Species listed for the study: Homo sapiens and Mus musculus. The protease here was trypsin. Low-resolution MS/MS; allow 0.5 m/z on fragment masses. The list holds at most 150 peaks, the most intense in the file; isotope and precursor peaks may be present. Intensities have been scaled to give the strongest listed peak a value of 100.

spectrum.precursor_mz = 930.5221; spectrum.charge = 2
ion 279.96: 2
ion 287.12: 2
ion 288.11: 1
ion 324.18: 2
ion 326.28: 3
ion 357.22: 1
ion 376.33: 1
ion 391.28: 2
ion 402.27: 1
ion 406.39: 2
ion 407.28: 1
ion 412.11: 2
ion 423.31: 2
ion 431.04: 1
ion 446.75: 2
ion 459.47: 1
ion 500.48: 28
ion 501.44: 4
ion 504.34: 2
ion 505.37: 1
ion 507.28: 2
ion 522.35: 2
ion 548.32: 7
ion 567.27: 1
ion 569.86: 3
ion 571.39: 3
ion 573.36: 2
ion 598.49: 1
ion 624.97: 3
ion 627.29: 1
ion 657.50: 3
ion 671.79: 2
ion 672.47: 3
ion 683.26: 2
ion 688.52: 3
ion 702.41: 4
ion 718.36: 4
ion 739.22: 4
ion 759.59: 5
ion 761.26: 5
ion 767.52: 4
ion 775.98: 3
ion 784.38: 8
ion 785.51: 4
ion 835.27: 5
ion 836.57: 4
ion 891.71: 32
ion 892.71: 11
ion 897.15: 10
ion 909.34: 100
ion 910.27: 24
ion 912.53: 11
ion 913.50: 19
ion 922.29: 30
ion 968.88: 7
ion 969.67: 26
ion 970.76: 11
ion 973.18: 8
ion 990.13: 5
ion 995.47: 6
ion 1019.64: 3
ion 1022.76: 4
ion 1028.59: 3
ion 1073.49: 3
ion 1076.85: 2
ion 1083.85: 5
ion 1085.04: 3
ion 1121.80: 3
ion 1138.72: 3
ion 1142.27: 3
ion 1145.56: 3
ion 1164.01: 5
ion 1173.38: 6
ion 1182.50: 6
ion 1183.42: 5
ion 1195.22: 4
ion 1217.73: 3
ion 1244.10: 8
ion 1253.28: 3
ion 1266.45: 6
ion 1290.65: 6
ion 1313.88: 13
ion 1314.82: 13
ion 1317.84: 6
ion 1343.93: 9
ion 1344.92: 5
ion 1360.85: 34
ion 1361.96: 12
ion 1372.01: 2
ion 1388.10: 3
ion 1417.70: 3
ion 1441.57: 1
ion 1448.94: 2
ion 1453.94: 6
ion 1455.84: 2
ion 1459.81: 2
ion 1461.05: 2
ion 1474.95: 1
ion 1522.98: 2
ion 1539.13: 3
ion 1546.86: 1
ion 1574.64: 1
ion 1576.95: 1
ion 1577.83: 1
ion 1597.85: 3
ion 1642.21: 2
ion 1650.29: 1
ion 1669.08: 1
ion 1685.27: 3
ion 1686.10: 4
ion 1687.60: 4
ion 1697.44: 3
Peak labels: no ion series assigned
Top candidate: not identified